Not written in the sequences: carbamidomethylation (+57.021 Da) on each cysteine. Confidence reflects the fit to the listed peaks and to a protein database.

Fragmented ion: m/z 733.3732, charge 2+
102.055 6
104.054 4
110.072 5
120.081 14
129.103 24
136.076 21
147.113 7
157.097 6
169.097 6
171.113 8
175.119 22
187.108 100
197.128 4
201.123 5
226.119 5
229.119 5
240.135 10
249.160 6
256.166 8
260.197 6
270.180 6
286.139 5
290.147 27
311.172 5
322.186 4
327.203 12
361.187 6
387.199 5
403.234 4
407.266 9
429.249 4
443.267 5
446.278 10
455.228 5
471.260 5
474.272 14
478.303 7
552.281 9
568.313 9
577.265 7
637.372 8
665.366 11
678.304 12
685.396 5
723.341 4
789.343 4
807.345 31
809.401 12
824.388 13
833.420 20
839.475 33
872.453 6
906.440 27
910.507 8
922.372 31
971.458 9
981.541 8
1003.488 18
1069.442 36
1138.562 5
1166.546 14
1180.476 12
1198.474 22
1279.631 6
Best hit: MPEKEPPPPYIPA 90%
PTMs: none; Monoisotopic mass: 1464.7323 Da; Share of listed intensity explained: 33%; Bond coverage: 5 of 12; Protein: Lysosomal protein transmembrane 4 alpha (LAPTM4A, A0AC11C228); Measured neutral mass: 1464.732 Da; Order taken from the database: M1-P7, P12-A13
Peak labels: [(102.055, "E immonium"), (104.054, "M immonium"), (136.076, "Y immonium"), (169.097, "y2-H2O"), (187.108, "y2"), (455.228, "int(PPPY)"), (471.260, "int(PPYI)"), (552.281, "int(PPPPY)"), (568.313, "int(PPPYI)"), (665.366, "int(PPPPYI)"), (809.401, "b7"), (906.440, "b8"), (1003.488, "b9"), (1138.562, "a10"), (1166.546, "b10"), (1279.631, "b11")]

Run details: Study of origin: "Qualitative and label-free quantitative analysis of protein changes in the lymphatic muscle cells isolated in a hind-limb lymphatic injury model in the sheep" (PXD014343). The sample was taken from Ovis aries. The sample: material: primary lymphatic muscle cells (cultured); medium: DMEM high glucose with 10% fetal bovine serum; pooling: cells pooled from three sheep by leg of origin. The digesting enzyme was trypsin. The mass spectrometer used for acquisition was Q Exactive.